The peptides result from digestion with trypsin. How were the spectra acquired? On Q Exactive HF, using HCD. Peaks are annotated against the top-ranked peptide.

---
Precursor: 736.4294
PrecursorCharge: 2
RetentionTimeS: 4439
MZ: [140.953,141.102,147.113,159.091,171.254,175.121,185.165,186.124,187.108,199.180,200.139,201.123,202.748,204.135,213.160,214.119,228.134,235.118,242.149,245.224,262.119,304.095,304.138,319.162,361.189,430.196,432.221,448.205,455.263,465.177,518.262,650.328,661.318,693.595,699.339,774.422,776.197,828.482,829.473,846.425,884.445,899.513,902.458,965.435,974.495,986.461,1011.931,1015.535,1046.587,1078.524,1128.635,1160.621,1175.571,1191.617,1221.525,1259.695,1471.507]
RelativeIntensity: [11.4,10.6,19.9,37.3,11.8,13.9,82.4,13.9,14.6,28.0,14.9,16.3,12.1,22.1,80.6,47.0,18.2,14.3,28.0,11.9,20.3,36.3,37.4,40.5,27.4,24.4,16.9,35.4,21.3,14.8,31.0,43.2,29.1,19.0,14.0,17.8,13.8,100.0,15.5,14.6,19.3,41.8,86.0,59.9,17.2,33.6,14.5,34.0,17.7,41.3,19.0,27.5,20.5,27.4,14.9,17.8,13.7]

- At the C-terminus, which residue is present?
  It is lysine (K).

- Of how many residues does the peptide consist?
  Peptide length = 13 residues.

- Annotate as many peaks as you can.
  147.113 is y1 +K, 828.482 is y7, 899.513 is y8 +A, 1046.587 is y9 +F, 1160.621 is y10 +N, 1259.695 is y11 +V, 213.160 is b2 +IV, 185.165 is a2, 361.189 is internal VNF, 432.221 is internal VNFA

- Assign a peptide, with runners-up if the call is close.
  IVVNFAPTIQEIK (prob. 0.99)

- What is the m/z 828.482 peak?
  That peak, m/z 828.482, is y7: the last 7 residues (PTIQEIK), charge 1+.

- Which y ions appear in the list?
  y1, y7, y8, y9, y10 and y11.